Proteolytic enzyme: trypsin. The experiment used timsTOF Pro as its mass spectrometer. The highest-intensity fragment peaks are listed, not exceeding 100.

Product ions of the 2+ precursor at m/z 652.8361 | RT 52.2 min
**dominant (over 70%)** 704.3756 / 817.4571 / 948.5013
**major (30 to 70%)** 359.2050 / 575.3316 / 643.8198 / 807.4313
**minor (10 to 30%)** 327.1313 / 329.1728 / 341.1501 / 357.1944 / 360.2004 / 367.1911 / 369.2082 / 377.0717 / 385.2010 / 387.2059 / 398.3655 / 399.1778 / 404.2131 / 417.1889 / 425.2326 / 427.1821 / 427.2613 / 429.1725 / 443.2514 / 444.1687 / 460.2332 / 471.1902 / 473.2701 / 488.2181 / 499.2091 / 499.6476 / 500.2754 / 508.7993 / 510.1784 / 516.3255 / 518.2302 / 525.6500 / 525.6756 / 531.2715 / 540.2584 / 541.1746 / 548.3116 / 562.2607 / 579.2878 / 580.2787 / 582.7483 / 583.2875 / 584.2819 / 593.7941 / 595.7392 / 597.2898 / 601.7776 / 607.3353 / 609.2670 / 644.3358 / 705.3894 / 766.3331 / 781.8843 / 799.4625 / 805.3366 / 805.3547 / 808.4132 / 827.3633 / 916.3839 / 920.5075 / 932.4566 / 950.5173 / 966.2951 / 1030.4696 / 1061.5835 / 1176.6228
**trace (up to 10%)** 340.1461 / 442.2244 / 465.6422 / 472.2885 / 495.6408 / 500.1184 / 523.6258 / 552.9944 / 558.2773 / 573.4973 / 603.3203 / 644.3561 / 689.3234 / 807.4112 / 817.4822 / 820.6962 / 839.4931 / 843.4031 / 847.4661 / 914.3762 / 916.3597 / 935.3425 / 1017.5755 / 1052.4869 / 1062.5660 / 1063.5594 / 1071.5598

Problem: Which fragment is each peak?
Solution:
b3-NH3 340.1461
b4-NH3 471.1902
b4 488.2181
y5 575.3316
b5-H2O 583.2875
b5-NH3 584.2819
parent-H2O 2+ 643.8198
parent-NH3 2+ 644.3358
y6 704.3756
y7-H2O 799.4625
y7 817.4571
b7-H2O 827.3633
b8-H2O 914.3762
y8 948.5013
y9 1061.5835
y10 1176.6228

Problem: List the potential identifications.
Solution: {"QDLMIEDSLLK": 0.99}

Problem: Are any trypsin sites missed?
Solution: No, none.

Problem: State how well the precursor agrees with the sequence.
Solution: -9.0 ppm, based on a calculated m/z of 652.8420.

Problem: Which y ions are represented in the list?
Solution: y5, y6, y7, y8, y9 and y10.

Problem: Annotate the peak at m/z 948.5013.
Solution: m/z 948.5013 is assigned as y8, that is, the last 8 residues (MIEDSLLK), charge 1+.